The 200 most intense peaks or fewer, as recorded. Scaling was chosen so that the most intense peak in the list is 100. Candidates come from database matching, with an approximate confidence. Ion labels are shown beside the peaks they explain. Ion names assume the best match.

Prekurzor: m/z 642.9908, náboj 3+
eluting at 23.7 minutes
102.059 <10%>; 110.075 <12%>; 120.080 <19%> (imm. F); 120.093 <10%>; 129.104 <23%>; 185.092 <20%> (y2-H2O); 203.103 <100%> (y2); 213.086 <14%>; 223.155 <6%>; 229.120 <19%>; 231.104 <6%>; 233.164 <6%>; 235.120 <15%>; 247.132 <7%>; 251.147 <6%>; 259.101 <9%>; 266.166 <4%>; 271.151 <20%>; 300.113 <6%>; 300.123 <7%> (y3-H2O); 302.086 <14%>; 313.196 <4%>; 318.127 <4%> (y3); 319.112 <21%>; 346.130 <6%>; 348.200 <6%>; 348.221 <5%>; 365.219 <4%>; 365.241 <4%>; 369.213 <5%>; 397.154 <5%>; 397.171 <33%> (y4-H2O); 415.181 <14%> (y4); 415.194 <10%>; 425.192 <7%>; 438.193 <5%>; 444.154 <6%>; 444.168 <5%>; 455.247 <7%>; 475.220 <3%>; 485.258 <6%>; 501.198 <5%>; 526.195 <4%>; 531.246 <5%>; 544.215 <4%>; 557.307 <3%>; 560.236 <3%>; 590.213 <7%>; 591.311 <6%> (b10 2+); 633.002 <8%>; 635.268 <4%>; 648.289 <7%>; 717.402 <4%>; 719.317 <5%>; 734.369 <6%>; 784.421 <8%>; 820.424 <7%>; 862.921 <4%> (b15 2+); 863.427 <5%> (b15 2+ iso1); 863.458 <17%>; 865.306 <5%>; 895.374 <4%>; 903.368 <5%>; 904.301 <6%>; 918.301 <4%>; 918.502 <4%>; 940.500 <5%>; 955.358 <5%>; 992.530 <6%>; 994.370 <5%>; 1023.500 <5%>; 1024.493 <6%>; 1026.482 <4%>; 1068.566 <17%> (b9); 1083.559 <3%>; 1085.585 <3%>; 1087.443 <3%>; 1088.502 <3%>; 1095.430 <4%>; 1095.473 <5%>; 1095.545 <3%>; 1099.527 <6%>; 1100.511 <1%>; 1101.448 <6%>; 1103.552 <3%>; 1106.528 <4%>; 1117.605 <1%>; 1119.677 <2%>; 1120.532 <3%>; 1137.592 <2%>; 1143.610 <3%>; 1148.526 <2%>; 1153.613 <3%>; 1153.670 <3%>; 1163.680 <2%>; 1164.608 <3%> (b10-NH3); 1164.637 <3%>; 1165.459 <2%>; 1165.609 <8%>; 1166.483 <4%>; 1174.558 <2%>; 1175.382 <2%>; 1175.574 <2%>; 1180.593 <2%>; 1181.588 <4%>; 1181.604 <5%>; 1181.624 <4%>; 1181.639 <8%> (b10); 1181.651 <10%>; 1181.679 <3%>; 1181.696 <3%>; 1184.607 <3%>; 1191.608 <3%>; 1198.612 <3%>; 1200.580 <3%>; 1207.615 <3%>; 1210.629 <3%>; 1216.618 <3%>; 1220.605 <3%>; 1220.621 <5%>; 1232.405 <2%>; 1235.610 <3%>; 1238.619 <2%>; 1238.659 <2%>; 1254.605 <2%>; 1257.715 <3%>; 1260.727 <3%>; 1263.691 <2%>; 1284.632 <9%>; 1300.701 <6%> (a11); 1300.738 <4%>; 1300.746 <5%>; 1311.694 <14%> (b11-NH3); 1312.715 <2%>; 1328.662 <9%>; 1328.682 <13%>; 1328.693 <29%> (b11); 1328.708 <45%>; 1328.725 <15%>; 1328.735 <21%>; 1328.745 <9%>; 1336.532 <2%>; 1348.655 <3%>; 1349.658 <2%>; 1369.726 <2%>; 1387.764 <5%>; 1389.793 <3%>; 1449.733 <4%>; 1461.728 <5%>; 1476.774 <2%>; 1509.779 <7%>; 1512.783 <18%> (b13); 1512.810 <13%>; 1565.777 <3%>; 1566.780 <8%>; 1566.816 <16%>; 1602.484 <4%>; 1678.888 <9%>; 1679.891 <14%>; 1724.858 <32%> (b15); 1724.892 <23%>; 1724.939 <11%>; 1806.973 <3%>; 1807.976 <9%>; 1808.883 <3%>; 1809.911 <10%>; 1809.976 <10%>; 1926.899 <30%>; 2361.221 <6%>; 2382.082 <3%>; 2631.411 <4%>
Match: KFLLDHQGELFPSPDPS [0.90]
Modified residues: none
Elemental formula: C89H131N21O27
Mass error: -0.9 ppm
Matched intensity: 26%
Cleavages seen: 6 of 16
Protein's organism: Homo sapiens

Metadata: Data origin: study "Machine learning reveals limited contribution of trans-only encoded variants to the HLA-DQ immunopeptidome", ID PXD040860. Sample from Homo sapiens. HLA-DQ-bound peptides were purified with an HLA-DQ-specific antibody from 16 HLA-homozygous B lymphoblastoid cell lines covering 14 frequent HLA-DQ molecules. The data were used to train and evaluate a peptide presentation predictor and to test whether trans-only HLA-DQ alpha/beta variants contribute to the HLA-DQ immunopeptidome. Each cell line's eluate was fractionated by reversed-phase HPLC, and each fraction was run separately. Experimental condition: run type: fraction series; strain: IHW09090; material: HLA-homozygous B lymphoblastoid cells; medium: RPMI with 15% fetal bovine serum and sodium pyruvate; extract: HLA-DQ-bound peptides (SPVL3 antibody affinity eluate); fraction: RP-HPLC fraction 23. Enzyme field: none; sample not digested. Measured on TripleTOF 5600.